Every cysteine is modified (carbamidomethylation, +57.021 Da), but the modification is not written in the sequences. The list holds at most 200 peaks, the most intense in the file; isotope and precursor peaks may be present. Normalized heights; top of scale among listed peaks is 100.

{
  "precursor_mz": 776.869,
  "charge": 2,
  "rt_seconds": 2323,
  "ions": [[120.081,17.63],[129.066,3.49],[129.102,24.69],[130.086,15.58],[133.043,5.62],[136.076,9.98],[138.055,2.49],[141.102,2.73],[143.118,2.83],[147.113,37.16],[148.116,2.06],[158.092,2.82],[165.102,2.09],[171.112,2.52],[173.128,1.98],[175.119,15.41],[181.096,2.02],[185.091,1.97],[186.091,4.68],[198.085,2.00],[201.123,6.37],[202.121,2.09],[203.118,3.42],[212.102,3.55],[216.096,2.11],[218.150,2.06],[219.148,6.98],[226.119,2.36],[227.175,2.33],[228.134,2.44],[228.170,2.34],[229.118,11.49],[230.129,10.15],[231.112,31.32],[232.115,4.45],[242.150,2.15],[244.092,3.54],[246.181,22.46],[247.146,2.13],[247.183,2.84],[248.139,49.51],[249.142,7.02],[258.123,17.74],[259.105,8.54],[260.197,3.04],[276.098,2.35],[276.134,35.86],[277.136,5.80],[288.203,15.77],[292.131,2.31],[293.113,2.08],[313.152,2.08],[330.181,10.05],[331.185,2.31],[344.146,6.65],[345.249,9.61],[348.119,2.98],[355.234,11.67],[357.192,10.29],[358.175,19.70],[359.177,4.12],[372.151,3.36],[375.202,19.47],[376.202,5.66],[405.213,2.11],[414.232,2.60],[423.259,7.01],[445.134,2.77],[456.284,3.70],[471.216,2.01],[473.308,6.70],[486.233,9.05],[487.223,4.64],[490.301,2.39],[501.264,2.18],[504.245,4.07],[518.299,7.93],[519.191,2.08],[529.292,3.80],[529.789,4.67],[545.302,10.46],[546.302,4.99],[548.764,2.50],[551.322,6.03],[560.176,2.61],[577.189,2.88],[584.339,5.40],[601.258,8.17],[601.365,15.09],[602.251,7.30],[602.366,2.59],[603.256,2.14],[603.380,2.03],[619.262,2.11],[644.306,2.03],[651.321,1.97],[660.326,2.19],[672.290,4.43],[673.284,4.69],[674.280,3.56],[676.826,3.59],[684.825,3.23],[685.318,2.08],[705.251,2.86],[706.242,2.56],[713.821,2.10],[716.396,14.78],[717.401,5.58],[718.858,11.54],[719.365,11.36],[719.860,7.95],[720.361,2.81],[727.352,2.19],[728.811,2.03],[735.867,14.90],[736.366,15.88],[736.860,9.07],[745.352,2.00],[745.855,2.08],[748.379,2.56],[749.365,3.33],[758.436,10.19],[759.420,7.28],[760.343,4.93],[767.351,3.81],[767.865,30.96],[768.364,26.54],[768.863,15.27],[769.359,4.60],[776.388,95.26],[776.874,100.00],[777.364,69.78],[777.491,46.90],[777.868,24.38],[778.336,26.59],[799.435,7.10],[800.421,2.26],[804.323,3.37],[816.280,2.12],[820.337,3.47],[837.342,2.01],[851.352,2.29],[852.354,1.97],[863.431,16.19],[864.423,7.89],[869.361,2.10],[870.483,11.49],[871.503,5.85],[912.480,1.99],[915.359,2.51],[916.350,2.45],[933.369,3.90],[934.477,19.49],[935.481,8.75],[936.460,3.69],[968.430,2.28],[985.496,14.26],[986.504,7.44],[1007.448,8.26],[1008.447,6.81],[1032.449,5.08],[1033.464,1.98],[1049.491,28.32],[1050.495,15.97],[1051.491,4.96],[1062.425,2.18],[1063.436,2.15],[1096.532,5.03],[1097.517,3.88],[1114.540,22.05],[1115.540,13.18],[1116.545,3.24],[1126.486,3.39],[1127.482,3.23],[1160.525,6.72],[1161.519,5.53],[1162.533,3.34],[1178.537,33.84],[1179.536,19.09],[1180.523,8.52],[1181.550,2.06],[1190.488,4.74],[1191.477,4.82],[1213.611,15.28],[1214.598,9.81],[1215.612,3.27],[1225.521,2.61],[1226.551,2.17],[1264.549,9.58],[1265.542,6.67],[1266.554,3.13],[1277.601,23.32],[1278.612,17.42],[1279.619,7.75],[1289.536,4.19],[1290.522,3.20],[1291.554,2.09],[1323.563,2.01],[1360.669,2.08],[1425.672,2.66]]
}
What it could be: {"QFVEDAM(ox)DQQVVK": "99%"}
Elemental formula: C66H105N17O24S | Theoretical neutral mass: 1551.7239 Da | Share of listed intensity explained: 46% | Neutral mass: 1551.723 Da | Stretches of unproven order: Q1-F2, D5-A6
Fragment annotation: [(120.08, "immonium F"), (129.10, "y1-H2O"), (130.09, "y1-NH3"), (147.11, "y1"), (148.12, "y1 M+1"), (201.12, "int. VE-CO"), (216.10, "int. DQ-CO"), (219.15, "int. FV-CO"), (228.13, "int. QV"), (228.17, "y2-H2O"), (229.12, "int. VE"), (244.09, "int. DQ"), (246.18, "y2"), (247.15, "int. FV"), (247.18, "y2 M+1"), (248.14, "a2"), (249.14, "a2 M+1"), (258.12, "b2-H2O"), (259.11, "b2-NH3"), (276.13, "b2"), (277.14, "b2 M+1"), (344.15, "int. VED"), (345.25, "y3"), (357.19, "b3-H2O"), (358.18, "b3-NH3"), (359.18, "b3-NH3 M+1"), (372.15, "int. DQQ"), (375.20, "b3"), (376.20, "b3 M+1"), (456.28, "y4-NH3"), (471.22, "int. DQQV"), (473.31, "y4"), (486.23, "b4-H2O"), (487.22, "b4-NH3"), (504.25, "b4"), (584.34, "y5-NH3"), (601.26, "b5-H2O"), (601.37, "y5"), (602.25, "b5-NH3"), (602.37, "y5 M+1"), (603.26, "b5-NH3 M+1"), (673.28, "b6-NH3"), (716.40, "y6"), (717.40, "y6 M+1"), (767.87, "prec-H2O^2"), (768.36, "prec-H2O^2 M+1"), (768.86, "prec-H2O^2 M+2"), (769.36, "prec-H2O^2 M+3"), (799.44, "y7-CH4SO"), (837.34, "b7"), (863.43, "y7"), (985.50, "y9-CH4SO"), (986.50, "y9-CH4SO M+1"), (1049.49, "y9"), (1050.50, "y9 M+1"), (1051.49, "y9 M+2"), (1062.43, "b9-H2O"), (1063.44, "b9-H2O M+1"), (1114.54, "y10-CH4SO"), (1115.54, "y10-CH4SO M+1"), (1116.55, "y10-CH4SO M+2"), (1160.53, "y10-H2O"), (1161.52, "y10-H2O M+1"), (1178.54, "y10"), (1179.54, "y10 M+1"), (1190.49, "b10-H2O"), (1213.61, "y11-CH4SO"), (1277.60, "y11"), (1278.61, "y11 M+1"), (1279.62, "y11 M+2"), (1289.54, "b11-H2O"), (1290.52, "b11-NH3"), (1360.67, "y12-CH4SO")]

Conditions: The sample was taken from Dicentrarchus labrax. Conditions of this sample: material: blood serum. Digestion of the proteins employed trypsin. The data come from Orbitrap Exploris 480.